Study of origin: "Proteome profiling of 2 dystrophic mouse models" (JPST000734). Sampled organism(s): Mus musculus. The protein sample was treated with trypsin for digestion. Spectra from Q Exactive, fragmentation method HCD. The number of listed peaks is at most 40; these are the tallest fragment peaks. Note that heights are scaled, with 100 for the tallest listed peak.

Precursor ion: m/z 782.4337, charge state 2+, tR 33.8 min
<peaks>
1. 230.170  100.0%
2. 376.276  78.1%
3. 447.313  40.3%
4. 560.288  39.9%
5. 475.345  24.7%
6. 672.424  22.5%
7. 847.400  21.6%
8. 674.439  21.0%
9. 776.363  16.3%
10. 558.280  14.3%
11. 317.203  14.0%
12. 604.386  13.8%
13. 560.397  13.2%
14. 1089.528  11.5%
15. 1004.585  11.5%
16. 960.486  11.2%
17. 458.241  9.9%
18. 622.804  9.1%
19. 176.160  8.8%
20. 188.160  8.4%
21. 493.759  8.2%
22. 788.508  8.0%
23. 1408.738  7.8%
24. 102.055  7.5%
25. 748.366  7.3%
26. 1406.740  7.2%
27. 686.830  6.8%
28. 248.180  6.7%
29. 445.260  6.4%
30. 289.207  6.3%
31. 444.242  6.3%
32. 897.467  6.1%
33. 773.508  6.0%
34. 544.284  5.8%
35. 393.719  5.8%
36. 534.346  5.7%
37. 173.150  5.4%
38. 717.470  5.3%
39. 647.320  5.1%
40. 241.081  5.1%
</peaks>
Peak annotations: 102.055 = E immonium, 230.170 = whole tag, 289.207 = a1, 317.203 = b1, 376.276 = y1, 445.260 = b2, 475.345 = y2, 560.288 = b3, 604.386 = y3, 647.320 = b4, 717.470 = y4, 748.366 = a5, 776.363 = b5, 788.508 = y5, 847.400 = b6, 960.486 = b7, 1004.585 = y7, 1089.528 = b8
Rank 1: [TMT6plex]-SQDSEAIEVK[TMT6plex]
P(correct): 0.99
Runners-up: none found
Formula: C61[13C]8H116N14[15N]2O24 | Calculated mass: 1562.8557 Da | Precursor mass error: -1.9 ppm | Bonds covered: 9 of 9 | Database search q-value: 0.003 | Protein match: Myomesin-1 (Myom1, Q62234) | Position in protein: 803-812 | Protein's organism: Mus musculus | Termini: one end was not made by the enzyme